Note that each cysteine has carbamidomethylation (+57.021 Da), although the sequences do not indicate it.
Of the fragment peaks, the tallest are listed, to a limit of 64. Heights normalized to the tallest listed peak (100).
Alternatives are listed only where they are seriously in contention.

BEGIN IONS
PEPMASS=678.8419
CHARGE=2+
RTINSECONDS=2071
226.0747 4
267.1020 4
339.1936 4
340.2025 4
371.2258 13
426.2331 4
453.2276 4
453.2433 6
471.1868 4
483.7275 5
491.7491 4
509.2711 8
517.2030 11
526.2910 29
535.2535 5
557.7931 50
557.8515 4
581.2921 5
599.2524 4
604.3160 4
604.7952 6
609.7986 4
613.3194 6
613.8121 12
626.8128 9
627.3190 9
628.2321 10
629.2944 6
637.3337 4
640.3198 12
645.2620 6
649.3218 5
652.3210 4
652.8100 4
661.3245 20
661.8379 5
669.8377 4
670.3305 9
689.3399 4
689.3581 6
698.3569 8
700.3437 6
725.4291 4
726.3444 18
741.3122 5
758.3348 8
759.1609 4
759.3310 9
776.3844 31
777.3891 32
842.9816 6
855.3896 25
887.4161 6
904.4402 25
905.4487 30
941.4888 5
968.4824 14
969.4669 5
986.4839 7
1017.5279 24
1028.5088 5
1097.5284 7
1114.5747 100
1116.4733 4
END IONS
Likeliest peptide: NQPLQSYHELK - secure, 99%
Modified residues: none
Elemental formula: C60H93N17O19
Monoisotopic mass: 1355.6834 Da
Observed mass: 1355.669 Da
Specificity: one end was not made by the enzyme
Fragment assignments:
| m/z | ion |
|---|---|
| 371.2258 | y(3)-H2O |
| 426.2331 | internal-PLQS |
| 453.2433 | b(4) |
| 509.2711 | y(8)++ |
| 517.2030 | internal-SYHE |
| 526.2910 | y(4) |
| 557.7931 | y(9)++ |
| 581.2921 | b(5) |
| 613.3194 | y(10)-NH3++ |
| 669.8377 | precursor-H2O++ |
| 670.3305 | precursor-NH3++ |
| 689.3581 | y(5) |
| 776.3844 | y(6) |
| 887.4161 | y(7)-NH3 |
| 904.4402 | y(7) |
| 1017.5279 | y(8) |
| 1114.5747 | y(9) |

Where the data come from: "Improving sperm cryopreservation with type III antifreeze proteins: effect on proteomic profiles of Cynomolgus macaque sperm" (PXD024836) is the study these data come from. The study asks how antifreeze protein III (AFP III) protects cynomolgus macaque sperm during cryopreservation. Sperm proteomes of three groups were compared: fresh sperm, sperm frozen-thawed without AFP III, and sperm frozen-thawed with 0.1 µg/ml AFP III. Sample details: organism: Macaca fascicularis; material: sperm. Enzyme: trypsin. Instrument used: timsTOF Pro.